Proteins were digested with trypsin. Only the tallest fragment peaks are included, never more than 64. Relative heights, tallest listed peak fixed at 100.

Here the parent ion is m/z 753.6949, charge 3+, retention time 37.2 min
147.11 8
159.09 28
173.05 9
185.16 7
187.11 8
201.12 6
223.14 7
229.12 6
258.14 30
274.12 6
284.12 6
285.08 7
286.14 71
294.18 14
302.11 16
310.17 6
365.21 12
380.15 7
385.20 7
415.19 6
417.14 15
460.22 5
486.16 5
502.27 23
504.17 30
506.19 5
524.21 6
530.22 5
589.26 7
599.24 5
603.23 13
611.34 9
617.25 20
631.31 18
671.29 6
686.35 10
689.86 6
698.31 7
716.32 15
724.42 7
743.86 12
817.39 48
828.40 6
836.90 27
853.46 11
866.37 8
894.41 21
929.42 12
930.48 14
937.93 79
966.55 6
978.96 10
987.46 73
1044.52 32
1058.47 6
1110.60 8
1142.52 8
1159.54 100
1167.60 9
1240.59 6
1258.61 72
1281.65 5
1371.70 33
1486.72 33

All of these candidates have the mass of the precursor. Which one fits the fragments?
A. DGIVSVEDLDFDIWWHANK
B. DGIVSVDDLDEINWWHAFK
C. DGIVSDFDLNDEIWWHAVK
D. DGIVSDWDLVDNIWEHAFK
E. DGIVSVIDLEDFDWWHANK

The answer is D, DGIVSDWDLVDNIWEHAFK. Series b and y, matched ions: 7 for A, 10 for B, 8 for C, 21 for D and 7 for E.

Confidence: very strong
Matched peaks:
mz,ion
147.11,y1
159.09,immonium W
173.05,b2
201.12,DL-CO internal
229.12,DL internal
258.14,a3
286.14,b3
294.18,y2
365.21,y3
385.20,b4
415.19,WDL internal
417.14,DWD internal
502.27,y4
504.17,SDWD internal
530.22,DWDL internal
631.31,y5
686.35,y11^2
743.86,y12^2
817.39,y6
828.40,y13-NH3^2
836.90,y13^2
894.41,y14^2
929.42,y15-NH3^2
930.48,y7
937.93,y15^2
978.96,y16-NH3^2
987.46,y16^2
1044.52,y8
1142.52,y9-NH3
1159.54,y9
1240.59,y10-H2O
1258.61,y10
1371.70,y11
1486.72,y12